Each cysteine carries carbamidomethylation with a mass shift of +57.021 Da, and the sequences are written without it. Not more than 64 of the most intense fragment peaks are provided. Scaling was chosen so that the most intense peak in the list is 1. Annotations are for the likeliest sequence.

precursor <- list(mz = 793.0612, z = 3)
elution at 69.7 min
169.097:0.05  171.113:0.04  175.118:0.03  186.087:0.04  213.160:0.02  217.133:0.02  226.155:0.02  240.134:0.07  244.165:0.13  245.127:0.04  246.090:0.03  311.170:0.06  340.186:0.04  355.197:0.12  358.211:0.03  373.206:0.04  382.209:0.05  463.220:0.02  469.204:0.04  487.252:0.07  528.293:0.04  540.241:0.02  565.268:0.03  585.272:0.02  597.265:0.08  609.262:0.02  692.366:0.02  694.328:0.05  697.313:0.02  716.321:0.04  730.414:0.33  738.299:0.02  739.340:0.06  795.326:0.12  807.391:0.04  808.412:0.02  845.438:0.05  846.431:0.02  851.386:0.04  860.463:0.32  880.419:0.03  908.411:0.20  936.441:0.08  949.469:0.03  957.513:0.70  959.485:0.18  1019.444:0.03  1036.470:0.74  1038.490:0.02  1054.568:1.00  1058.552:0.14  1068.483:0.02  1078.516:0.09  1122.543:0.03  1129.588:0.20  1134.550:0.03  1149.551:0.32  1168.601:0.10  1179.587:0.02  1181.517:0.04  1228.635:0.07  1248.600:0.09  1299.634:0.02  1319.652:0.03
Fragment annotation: 175.118 [y1 +R], 692.366 [y5], 860.463 [y7 +PA], 957.513 [y8 +P], 1054.568 [y9 +P], 1168.601 [y10 +N], 1299.634 [y11 +M], 240.134 [b3 +AAP], 311.170 [b4 +A], 382.209 [b5 +A], 739.340 [b10], 949.469 [b12 +PL], 1078.516 [b13 +E], 373.206 [y6-18^2], 340.186 [internal PLE], 469.204 [internal PAAGGD], 585.272 [internal PLEMN]
Best candidate: AAPAAGGDAGPLEMNPPPAFIQER [99%]
Elemental formula: C104H161N29O33S | Monoisotopic mass: 2376.1532 Da | Mass error: +3.6 ppm | Matched intensity: 41% | Bond coverage: 12 of 23 | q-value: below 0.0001 | Source protein: threonine--tRNA ligase (SMACR_03505, A0A8S8ZFC1) | Precursor neutral mass: 2376.162 Da | Order not shown by the fragments: A1-P3, G6-G10, P11-L12, P18-A19, F20-E23
Likely co-fragmented peptide: NAIEHDDIQIVAVNDPFIEPK (3+), giving 186.087 [b2], 244.165 [y2], 565.268 [b5], 730.414 [y6], 795.326 [b7], 845.438 [y7], 908.411 [b8], 959.485 [y8], 1036.470 [b9], 1058.552 [y9], 1129.588 [y10], 1149.551 [b10], 1319.652 [b12]

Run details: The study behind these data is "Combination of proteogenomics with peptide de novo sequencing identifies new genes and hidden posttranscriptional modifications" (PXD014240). The sample was prepared from Sordaria macrospora. Sample conditions: strain: R19027 (wild type); genotype: wild type; genome: PRJNA391581; material: mycelium; time: 7 days; medium: BMM liquid medium; method: trypsin digestion, pH 8. The proteins underwent trypsin digestion.